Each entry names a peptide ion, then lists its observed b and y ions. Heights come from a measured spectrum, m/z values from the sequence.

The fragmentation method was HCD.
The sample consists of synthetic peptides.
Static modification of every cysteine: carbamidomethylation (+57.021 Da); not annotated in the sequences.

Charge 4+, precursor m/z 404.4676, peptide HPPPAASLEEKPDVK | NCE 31
1044.557|2 <y(9)>;957.525|5 <y(8)>;844.441|22 <y(7)>;715.398|16 <y(6)>;658.331|5 <b(7)>;593.819|1 <y(11)++>;586.356|13 <y(5)>;571.299|10 <b(6)>
558.301|7 <y(10)++>;522.782|11 <y(9)++>;500.262|34 <b(5)>;479.266|8 <y(8)++>;458.261|36 <y(4)>;422.724|3 <y(7)++>;361.208|4 <y(3)>;332.172|100 <b(3)>
246.181|68 <y(2)>;235.119|54 <b(2)>;215.116|8 <b(4)++>;147.113|28 <y(1)>

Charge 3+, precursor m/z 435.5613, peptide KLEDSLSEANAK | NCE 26
773.404|3 <b(7)>;732.389|2 <y(7)>;686.372|21 <b(6)>;619.305|100 <y(6)>;579.786|1 <b(11)++>;573.288|58 <b(5)>;544.267|2 <b(10)++>;532.273|30 <y(5)>
487.245|4 <b(9)++>;486.256|9 <b(4)>;451.727|2 <b(8)++>;403.230|38 <y(4)>;387.206|3 <b(7)++>;371.229|4 <b(3)>;332.193|18 <y(3)>;310.156|11 <y(6)++>
242.186|2 <b(2)>;218.150|6 <y(2)>;166.600|3 <y(3)++>;147.113|10 <y(1)>

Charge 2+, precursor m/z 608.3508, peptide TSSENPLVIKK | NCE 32
1114.647|11 <y(10)>;1027.615|65 <y(9)>;940.583|24 <y(8)>;828.410|7 <b(8)>;811.540|49 <y(7)>;729.341|5 <b(7)>;697.497|100 <y(6)>;616.257|2 <b(6)>
600.444|6 <y(5)>;557.827|21 <y(10)++>;535.298|1 <b(10)++>;519.205|9 <b(5)>;514.311|27 <y(9)++>;487.360|20 <y(4)>;470.795|4 <y(8)++>;406.274|9 <y(7)++>
405.162|6 <b(4)>;388.292|39 <y(3)>;349.252|4 <y(6)++>;275.208|41 <y(2)>;189.087|59 <b(2)>;147.113|25 <y(1)>